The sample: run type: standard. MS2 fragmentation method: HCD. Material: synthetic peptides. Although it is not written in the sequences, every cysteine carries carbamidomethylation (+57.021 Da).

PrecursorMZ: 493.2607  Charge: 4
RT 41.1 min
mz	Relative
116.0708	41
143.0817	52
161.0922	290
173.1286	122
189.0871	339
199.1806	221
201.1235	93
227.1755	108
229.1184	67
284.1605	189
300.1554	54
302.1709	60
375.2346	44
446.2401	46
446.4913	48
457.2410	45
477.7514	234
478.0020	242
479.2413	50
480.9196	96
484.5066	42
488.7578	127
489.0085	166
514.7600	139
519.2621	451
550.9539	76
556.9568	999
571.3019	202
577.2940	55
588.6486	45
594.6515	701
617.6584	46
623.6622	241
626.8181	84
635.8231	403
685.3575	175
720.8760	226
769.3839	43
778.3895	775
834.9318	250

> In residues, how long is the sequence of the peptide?
A total of 18 residues.

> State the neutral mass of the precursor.
The value is 1969.014 Da, the product of (m/z − 1.00728) and 4.

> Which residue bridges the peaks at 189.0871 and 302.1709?
They sit 113.0838 apart, and that matches leucine or isoleucine (L/I) (residue mass 113.0841).

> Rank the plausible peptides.
- TSIIDAVELAKDHSDLSR (confidence 0.99)

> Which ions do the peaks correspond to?
375.23	y3
577.29	y5
479.24	y8^2
514.76	y9^2
571.30	y10^2
635.82	y11^2
685.36	y12^2
457.24	y12^3
720.88	y13^2
480.92	y13^3
778.39	y14^2
519.26	y14^3
834.93	y15^2
556.96	y15^3
594.65	y16^3
446.24	y16^4
623.66	y17^3
189.09	b2
302.17	b3
626.82	y11-18^2
769.38	y14-18^2
284.16	b3-18
161.09	a2
488.76	p-18^4
489.01	p-17^4
173.13	int. SI-28
199.18	int. II-28
201.12	int. SI
227.18	int. II
229.12	int. ID
300.16	int. IDA
446.49	y16^4 isotope